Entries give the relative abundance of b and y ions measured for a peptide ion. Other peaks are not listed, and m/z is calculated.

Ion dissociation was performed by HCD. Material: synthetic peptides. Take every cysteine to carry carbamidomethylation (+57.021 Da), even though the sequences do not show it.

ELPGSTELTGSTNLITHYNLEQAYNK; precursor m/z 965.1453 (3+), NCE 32
* m=147.113 i=21 y1
* m=243.134 i=35 b2
* m=261.156 i=73 y2
* m=397.208 i=6 b4
* m=424.219 i=42 y3
* m=495.256 i=35 y4
* m=585.288 i=44 b6
* m=623.315 i=29 y5
* m=640.307 i=31 y10^2
* m=690.831 i=27 y11^2
* m=747.373 i=8 y12^2
* m=752.357 i=31 y6
* m=827.415 i=4 b8
* m=860.936 i=4 y14^2
* m=865.441 i=21 y7
* m=911.460 i=10 y15^2
* m=954.976 i=21 y16^2
* m=979.484 i=33 y8
* m=983.487 i=75 y17^2
* m=1014.997 i=21 b19^2
* m=1034.011 i=100 y18^2
* m=1071.539 i=4 b20^2
* m=1090.553 i=60 y19^2
* m=1142.548 i=58 y9
* m=1155.074 i=33 y20^2
* m=1205.598 i=23 y21^2
* m=1249.114 i=15 y22^2
* m=1277.625 i=25 y23^2
* m=1279.607 i=37 y10
* m=1326.151 i=37 y24^2
* m=1380.654 i=65 y11
* m=1382.693 i=17 y25^2
* m=1493.738 i=19 y12
* m=1606.822 i=4 y13
* m=1720.865 i=8 y14
* m=1965.966 i=6 y17

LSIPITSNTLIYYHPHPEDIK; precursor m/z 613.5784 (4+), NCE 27
* m=147.113 i=9 y1
* m=201.123 i=23 b2
* m=260.197 i=43 y2
* m=314.207 i=5 b3
* m=375.224 i=1 y3
* m=411.260 i=2 b4
* m=418.219 i=4 y7^2
* m=433.544 i=1 y10^3
* m=471.238 i=4 y11^3
* m=486.749 i=6 y8^2
* m=504.266 i=2 y4
* m=524.344 i=2 b5
* m=568.280 i=9 y9^2
* m=601.319 i=11 y5
* m=643.323 i=2 y16^3
* m=649.812 i=37 y10^2
* m=706.354 i=73 y11^2
* m=712.424 i=1 b7
* m=713.369 i=100 y18^3
* m=738.378 i=3 y6
* m=751.063 i=8 y19^3
* m=762.896 i=23 y12^2
* m=813.420 i=11 y13^2
* m=835.431 i=27 y7
* m=870.441 i=8 y14^2
* m=913.957 i=10 y15^2
* m=927.515 i=6 b9
* m=964.481 i=46 y16^2
* m=972.490 i=5 y8
* m=1021.023 i=6 y17^2
* m=1069.549 i=1 y18^2
* m=1135.553 i=2 y9
* m=1298.616 i=3 y10

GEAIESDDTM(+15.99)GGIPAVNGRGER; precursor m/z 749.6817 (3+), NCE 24
* m=187.071 i=10 b2
* m=258.108 i=26 b3
* m=371.193 i=9 b4
* m=478.257 i=12 y9^2
* m=500.235 i=4 b5
* m=563.310 i=2 y11^2
* m=591.821 i=5 y12^2
* m=665.338 i=2 y13^2
* m=715.862 i=10 y14^2
* m=773.376 i=9 y15^2
* m=830.889 i=20 y16^2
* m=874.405 i=65 y17^2
* m=938.926 i=100 y18^2
* m=995.468 i=19 y19^2
* m=1030.987 i=15 y20^2

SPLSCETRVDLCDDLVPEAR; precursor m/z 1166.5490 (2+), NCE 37
* m=175.119 i=50 y1
* m=185.092 i=17 b2
* m=246.156 i=88 y2
* m=298.176 i=17 b3
* m=385.208 i=5 b4
* m=472.251 i=70 y4
* m=571.320 i=17 y5
* m=674.281 i=7 b6
* m=684.404 i=100 y6
* m=775.329 i=4 b7
* m=799.431 i=63 y7
* m=824.851 i=11 b14^2
* m=829.912 i=21 y14^2
* m=931.430 i=11 b8
* m=1074.488 i=14 y9
* m=1145.526 i=43 b10
* m=1187.573 i=46 y10
* m=1302.599 i=13 y11
* m=1401.668 i=13 y12
* m=1533.667 i=33 b13
* m=1648.694 i=45 b14
* m=1761.778 i=5 b15
* m=1860.847 i=4 b16

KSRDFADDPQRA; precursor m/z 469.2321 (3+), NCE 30
* m=236.137 i=29 y4^2
* m=244.135 i=3 b4^2
* m=246.156 i=2 y2
* m=293.651 i=4 y5^2
* m=317.669 i=2 b5^2
* m=353.188 i=9 b6^2
* m=374.215 i=9 y3
* m=410.701 i=12 b7^2
* m=468.215 i=29 b8^2
* m=471.267 i=100 y4
* m=487.262 i=4 b4
* m=586.294 i=16 y5
* m=634.331 i=2 b5
* m=639.297 i=35 y11^2
* m=701.321 i=17 y6
* m=705.368 i=4 b6
* m=772.358 i=3 y7
* m=820.395 i=4 b7
* m=919.427 i=4 y8
* m=935.422 i=5 b8

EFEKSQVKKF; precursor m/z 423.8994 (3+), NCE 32
* m=166.086 i=100 y1
* m=277.118 i=11 b2
* m=294.181 i=95 y2
* m=368.721 i=15 y6^2
* m=422.276 i=54 y3
* m=432.769 i=52 y7^2
* m=497.290 i=39 y8^2
* m=521.345 i=32 y4
* m=552.806 i=47 b9^2
* m=649.403 i=12 y5
* m=736.435 i=38 y6

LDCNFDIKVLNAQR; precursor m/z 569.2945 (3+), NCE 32
* m=175.119 i=12 y1
* m=229.118 i=20 b2
* m=303.178 i=5 y2
* m=374.215 i=10 y3
* m=389.149 i=7 b3
* m=414.756 i=19 y7^2
* m=471.298 i=20 y8^2
* m=488.258 i=42 y4
* m=503.192 i=2 b4
* m=528.812 i=9 y9^2
* m=601.342 i=61 y5
* m=602.346 i=38 y10^2
* m=650.260 i=7 b5
* m=659.367 i=26 y11^2
* m=700.410 i=74 y6
* m=739.383 i=74 y12^2
* m=765.287 i=8 b6
* m=796.896 i=100 y13^2
* m=828.505 i=42 y7
* m=941.589 i=23 y8
* m=1056.616 i=21 y9
* m=1105.535 i=2 b9
* m=1203.684 i=7 y10

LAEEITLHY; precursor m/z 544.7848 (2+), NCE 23
* m=182.081 i=7 y1
* m=185.128 i=100 b2
* m=314.171 i=24 b3
* m=319.140 i=20 y2
* m=323.682 i=4 y5^2
* m=432.224 i=13 y3
* m=443.214 i=25 b4
* m=452.724 i=25 y7^2
* m=454.248 i=12 b8^2
* m=488.243 i=8 y8^2
* m=533.272 i=54 y4
* m=556.298 i=12 b5
* m=646.356 i=31 y5
* m=657.345 i=3 b6
* m=775.398 i=32 y6
* m=904.441 i=77 y7
* m=907.488 i=3 b8
* m=975.478 i=29 y8

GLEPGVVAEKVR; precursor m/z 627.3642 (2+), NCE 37
* m=171.113 i=30 b2
* m=175.119 i=16 y1
* m=274.187 i=4 y2
* m=300.155 i=4 b3
* m=351.219 i=5 y6^2
* m=400.753 i=3 y7^2
* m=402.282 i=13 y3
* m=429.264 i=8 y8^2
* m=454.230 i=2 b5
* m=477.790 i=39 y9^2
* m=531.325 i=14 y4
* m=553.298 i=4 b6
* m=602.362 i=58 y5
* m=701.430 i=74 y6
* m=800.499 i=16 y7
* m=857.520 i=48 y8
* m=954.573 i=100 y9
* m=1083.616 i=6 y10

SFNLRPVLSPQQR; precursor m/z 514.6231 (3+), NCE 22
* m=235.108 i=17 b2
* m=264.648 i=16 y4^2
* m=308.164 i=10 y5^2
* m=309.672 i=2 b5^2
* m=349.151 i=2 b3
* m=358.198 i=1 b6^2
* m=364.706 i=2 y6^2
* m=407.732 i=4 b7^2
* m=431.236 i=1 y3
* m=462.767 i=3 y8^2
* m=464.274 i=10 b8^2
* m=507.790 i=15 b9^2
* m=528.289 i=24 y4
* m=540.817 i=8 y9^2
* m=597.359 i=12 y10^2
* m=615.321 i=13 y5
* m=618.336 i=3 b5
* m=654.381 i=100 y11^2
* m=727.915 i=2 y12^2
* m=728.405 i=6 y6
* m=814.457 i=4 b7
* m=924.526 i=1 y8
* m=927.541 i=4 b8
* m=1014.573 i=3 b9

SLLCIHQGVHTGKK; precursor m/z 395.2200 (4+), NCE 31
* m=147.113 i=29 y1
* m=201.123 i=42 b2
* m=275.208 i=7 y2
* m=285.672 i=10 y5^2
* m=331.186 i=4 y9^3
* m=332.229 i=14 y3
* m=335.206 i=1 y6^2
* m=363.716 i=4 y7^2
* m=368.881 i=3 y10^3
* m=416.217 i=21 b11^3
* m=422.224 i=31 y11^3
* m=427.746 i=7 y8^2
* m=433.277 i=32 y4
* m=435.224 i=1 b12^3
* m=459.919 i=36 y12^3
* m=496.275 i=100 y9^2
* m=552.817 i=37 y10^2
* m=570.336 i=20 y5
* m=623.822 i=18 b11^2
* m=632.833 i=56 y11^2
* m=652.332 i=4 b12^2
* m=669.404 i=2 y6
* m=689.375 i=6 y12^2
* m=726.426 i=27 y7
* m=854.484 i=20 y8
* m=991.543 i=8 y9